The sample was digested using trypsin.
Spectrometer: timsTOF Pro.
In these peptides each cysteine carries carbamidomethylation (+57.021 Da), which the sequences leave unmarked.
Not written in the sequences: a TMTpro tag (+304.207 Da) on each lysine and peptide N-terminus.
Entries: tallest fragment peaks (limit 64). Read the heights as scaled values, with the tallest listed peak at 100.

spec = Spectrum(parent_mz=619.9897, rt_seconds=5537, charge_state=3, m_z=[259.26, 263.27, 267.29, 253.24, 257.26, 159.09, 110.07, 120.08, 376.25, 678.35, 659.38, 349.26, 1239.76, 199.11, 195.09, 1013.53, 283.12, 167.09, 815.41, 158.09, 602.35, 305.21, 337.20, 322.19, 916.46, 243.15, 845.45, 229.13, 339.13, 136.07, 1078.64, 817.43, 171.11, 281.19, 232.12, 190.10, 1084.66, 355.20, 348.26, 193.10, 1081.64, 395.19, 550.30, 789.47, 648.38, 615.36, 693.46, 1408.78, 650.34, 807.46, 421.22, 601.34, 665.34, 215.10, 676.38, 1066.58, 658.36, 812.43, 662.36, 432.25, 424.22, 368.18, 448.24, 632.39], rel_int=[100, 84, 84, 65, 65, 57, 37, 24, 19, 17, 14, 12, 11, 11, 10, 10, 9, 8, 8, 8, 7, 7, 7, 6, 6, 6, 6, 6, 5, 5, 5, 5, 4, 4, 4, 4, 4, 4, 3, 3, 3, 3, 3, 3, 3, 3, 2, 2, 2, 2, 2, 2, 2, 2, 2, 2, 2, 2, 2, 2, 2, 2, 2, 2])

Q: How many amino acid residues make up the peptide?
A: A total of 14 residues.

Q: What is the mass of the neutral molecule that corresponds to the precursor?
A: The expression (m/z − 1.00728) × 3 evaluates to 1856.947 Da.

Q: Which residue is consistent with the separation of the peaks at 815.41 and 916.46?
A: The spacing of 101.05 matches threonine (T), whose residue mass is 101.05.

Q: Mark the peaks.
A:
* 322.19 = y2
* 550.30 = y4
* 678.35 = y6
* 815.41 = y7
* 916.46 = y8
* 1013.53 = y9
* 376.25 = b1
* 602.35 = b3
* 845.45 = b5
* 158.09 = y1-NH3
* 348.26 = a1
* 110.07 = imm(H)
* 120.08 = imm(F)
* 159.09 = imm(W)

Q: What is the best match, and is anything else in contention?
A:
1) APEGWPTHGAVEFR - 0.99

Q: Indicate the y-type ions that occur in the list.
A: y2, y4, y6, y7, y8 and y9.

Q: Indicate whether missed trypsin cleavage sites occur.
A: Count: 0.